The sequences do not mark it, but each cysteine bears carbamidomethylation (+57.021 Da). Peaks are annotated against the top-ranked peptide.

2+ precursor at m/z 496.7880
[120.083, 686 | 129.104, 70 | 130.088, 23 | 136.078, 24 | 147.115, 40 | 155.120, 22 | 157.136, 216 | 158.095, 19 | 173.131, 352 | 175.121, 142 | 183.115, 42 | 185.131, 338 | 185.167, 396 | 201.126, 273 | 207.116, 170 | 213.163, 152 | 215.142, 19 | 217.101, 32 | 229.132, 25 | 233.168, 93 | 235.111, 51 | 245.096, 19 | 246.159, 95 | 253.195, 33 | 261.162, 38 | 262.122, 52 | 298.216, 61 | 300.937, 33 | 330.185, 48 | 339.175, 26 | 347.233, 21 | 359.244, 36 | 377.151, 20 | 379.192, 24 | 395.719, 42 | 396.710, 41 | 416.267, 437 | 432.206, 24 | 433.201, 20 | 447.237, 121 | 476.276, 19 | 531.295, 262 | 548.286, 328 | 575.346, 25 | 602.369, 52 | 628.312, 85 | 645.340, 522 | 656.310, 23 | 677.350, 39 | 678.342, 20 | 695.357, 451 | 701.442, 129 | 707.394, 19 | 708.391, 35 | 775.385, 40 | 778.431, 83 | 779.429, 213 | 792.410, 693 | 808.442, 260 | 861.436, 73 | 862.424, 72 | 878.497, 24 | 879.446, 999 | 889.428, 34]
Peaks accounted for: 175.121: y1, 447.237: y4, 548.286: y5, 695.357: y6, 808.442: y7, 185.131: b2, 298.216: b3, 158.095: y1-NH3, 677.350: y6-H2O, 339.175: y6-H2O(2+), 395.719: y7-H2O(2+), 157.136: a2, 120.083: immonium F
Putative peptide: IAIFTGTNR
Chance of being right: 99%
Chemical formula: C44H73N13O13 | Calculated monoisotopic mass: 991.5451 Da | Mass error: +16.5 ppm | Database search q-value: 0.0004 | Observed mass: 991.561 Da
Further peaks fit a co-eluting peptide: ISFNDGLAR (2+, m/z 496.77): 201.126: b2, 246.159: y2, 359.244: y3, 416.267: y4, 531.295: y5, 645.340: y6, 792.410: y7, 879.446: y8

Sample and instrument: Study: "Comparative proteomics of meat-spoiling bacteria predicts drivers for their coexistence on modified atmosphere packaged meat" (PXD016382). Sample conditions: material: bacterial cells; medium: meat simulation medium; time: exponential growth phase. Protease for the digest: trypsin. Tandem mass spectra were obtained on Q Exactive HF-X by means of HCD fragmentation.